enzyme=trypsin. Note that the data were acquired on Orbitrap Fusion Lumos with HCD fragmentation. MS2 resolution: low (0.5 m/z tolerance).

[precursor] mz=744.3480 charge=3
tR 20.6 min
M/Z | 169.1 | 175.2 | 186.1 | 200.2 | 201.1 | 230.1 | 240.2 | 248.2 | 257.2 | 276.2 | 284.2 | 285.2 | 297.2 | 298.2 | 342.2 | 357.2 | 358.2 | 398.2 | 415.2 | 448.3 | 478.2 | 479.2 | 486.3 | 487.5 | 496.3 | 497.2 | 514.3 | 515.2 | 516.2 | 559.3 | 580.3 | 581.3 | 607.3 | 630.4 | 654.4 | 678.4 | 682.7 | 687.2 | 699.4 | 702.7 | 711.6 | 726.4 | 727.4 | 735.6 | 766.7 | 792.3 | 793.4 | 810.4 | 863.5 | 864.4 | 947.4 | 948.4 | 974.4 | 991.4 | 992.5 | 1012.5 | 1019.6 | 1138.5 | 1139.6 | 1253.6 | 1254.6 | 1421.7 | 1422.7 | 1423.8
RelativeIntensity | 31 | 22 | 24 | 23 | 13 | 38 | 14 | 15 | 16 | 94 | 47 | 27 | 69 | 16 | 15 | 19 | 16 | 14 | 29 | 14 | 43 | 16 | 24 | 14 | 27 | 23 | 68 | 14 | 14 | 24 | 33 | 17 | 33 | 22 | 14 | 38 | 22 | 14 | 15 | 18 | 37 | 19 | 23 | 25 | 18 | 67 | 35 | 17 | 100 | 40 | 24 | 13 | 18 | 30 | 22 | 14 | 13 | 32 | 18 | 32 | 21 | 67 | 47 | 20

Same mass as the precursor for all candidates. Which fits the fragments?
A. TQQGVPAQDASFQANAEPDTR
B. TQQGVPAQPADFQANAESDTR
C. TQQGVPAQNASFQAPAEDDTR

TQQGVPAQPADFQANAESDTR, choice B.

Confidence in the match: 0.99
Fragment annotation:
y8: 863.5
y2: 276.2
b5: 514.3
y13: 1421.7
y7: 792.3
y13 isotope: 1422.7
y4: 478.2
y8 isotope: 864.4
b2: 230.1
y6: 678.4
y13++: 711.6
y7 isotope: 793.4
y5: 607.3
y11: 1253.6
y10: 1138.5
y9: 991.4
b4: 415.2
y9++ or b5-H2O: 496.3
a5: 486.3
y1: 175.2
y9 isotope: 992.5
y11 isotope: 1254.6
y9-NH3: 974.4
y10 isotope: 1139.6
b8: 810.4
y4 isotope: 479.2
b4-NH3: 398.2
b5 isotope: 515.2